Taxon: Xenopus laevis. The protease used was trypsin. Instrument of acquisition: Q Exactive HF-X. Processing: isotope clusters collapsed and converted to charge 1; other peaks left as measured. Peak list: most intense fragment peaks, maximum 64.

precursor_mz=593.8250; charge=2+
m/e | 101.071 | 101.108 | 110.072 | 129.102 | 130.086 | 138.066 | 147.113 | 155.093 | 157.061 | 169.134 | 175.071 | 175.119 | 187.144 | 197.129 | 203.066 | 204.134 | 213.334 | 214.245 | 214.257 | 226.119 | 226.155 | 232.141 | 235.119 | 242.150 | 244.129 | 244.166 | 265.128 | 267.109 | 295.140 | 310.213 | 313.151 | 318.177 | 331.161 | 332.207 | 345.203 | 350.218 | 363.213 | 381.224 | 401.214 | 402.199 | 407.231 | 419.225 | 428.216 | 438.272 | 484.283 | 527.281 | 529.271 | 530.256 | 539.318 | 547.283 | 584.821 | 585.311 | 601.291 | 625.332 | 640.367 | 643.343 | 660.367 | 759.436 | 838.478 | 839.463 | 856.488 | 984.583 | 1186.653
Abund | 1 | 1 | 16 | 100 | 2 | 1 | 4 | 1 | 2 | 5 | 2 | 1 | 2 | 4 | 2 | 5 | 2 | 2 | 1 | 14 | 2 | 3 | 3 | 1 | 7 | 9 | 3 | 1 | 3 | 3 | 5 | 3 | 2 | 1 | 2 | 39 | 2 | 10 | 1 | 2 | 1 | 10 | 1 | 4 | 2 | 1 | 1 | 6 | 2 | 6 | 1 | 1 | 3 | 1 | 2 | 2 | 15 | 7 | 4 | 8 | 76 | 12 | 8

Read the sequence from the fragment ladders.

The precursor is at m/z 593.8250, its charge is 2+, and its neutral mass is 1185.635 Da.

y series, reading in from the C-terminus, initial value water plus a proton (19.018):
y1 147.113: +128.095 = K
y2 204.134: +57.021 = G
y3 318.177: +114.043 = N
y4 419.225: +101.048 = T
y5 547.283: +128.058 = Q
y6 660.367: +113.084 = L/I
y7 759.436: +99.069 = V
y8 856.488: +97.052 = P
y9 984.583: +128.095 = K
From the last y ion to the intact peptide (MH+): 202.06 = a gap that fits A + M, or D + S (order open)

b series read N-terminus first; origin at a proton (1.007):
b2 203.066: +202.059 = a gap that fits A + M, or D + S (order open)
b3 331.161: +128.095 = K
b4 428.216: +97.055 = P
b5 527.281: +99.065 = V
b6 640.367: +113.086 = L/I

Together the steps give (202.059 Da)KPVLQTNGK, with each open stretch written as its mass. L is written for L/I.

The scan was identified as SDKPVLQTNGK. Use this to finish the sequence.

202.059 = SD (calculated 202.059)
Whole peptide: calculated 1185.635 Da, measured 1185.635.

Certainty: near certain, 99%
Peak assignments: 101.071 [Q immonium], 101.108 [K immonium], 129.102 [y1-H2O], 130.086 [y1-NH3], 147.113 [y1], 169.134 [int(PV-CO)], 175.071 [a2], 197.129 [int(PV)], 203.066 [b2], 204.134 [y2], 226.155 [int(KP)], 242.150 [int(LQ)], 244.129 [int(DK)], 310.213 [int(PVL)], 313.151 [b3-H2O], 318.177 [y3], 331.161 [b3], 401.214 [y4-H2O], 402.199 [y4-NH3], 419.225 [y4], 428.216 [b4], 438.272 [int(PVLQ)], 484.283 [y9-NH3^2], 527.281 [b5], 529.271 [y5-H2O], 530.256 [y5-NH3], 539.318 [int(PVLQT)], 547.283 [y5], 584.821 [parent-H2O^2], 585.311 [parent-NH3^2], 640.367 [b6], 643.343 [y6-NH3], 660.367 [y6], 759.436 [y7], 838.478 [y8-H2O], 839.463 [y8-NH3], 856.488 [y8], 984.583 [y9]